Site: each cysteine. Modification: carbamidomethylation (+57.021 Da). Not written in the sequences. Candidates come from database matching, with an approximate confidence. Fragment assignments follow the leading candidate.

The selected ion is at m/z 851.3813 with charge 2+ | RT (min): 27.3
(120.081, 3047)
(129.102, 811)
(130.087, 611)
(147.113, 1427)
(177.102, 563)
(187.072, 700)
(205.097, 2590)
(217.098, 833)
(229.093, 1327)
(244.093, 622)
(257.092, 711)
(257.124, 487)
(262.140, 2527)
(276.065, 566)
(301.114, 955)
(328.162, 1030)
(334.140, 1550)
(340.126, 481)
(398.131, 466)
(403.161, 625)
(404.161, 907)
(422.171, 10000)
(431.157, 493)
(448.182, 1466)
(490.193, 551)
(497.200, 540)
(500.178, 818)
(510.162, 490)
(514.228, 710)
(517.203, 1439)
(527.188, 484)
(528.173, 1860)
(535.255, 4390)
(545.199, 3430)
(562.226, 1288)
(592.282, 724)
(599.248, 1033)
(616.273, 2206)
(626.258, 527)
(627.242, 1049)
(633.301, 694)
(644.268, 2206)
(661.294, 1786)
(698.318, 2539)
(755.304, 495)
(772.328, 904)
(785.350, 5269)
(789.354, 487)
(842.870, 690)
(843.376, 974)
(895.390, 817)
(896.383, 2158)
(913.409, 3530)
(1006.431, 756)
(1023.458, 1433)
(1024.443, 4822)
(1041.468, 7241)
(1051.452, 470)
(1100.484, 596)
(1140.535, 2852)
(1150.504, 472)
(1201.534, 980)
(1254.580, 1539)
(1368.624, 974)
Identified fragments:
y1 +K: 147.11
y2 +D: 262.14
y3 +C: 422.17
y4 +I: 535.26
y5 +Y: 698.32
y6 +S: 785.35
y7 +Q: 913.41
y8 +Q: 1041.47
y9 +V: 1140.54
y10 +N: 1254.58
y11 +N: 1368.62
b2 +FG: 205.10
b3 +E: 334.14
b4 +N: 448.18
b5 +N: 562.23
b6 +V: 661.29
b7 +Q: 789.35
y1-H2O: 129.10
y1-NH3: 130.09
y3-H2O: 404.16
y7-H2O: 895.39
y7-NH3: 896.38
y8-H2O: 1023.46
y8-NH3: 1024.44
b4-NH3: 431.16
b5-NH3: 545.20
b6-NH3: 644.27
b7-NH3: 772.33
a2: 177.10
a6: 633.30
prec-NH3 2+: 842.87
internal-GE: 187.07
internal-NN: 229.09
internal-EN: 244.09
internal-QQ: 257.12
internal-CD: 276.07
internal-GEN: 301.11
internal-NNV: 328.16
Imm-F: 120.08
prec-NH3 2+ isotope: 843.38
Possible sequences: {"FGENNVQQSYICDK": 0.99}
Modified residues: only the fixed ones | Molecular formula: C72H108N20O26S | Mass error: +0.9 ppm | Cleavages seen: 12 of 13 | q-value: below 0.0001 | Residues the ladder does not order: F1-G2

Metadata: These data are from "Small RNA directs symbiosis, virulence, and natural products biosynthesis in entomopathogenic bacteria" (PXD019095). The sample was prepared from Photorhabdus laumondii. Digestion: trypsin. These spectra were measured on Q Exactive.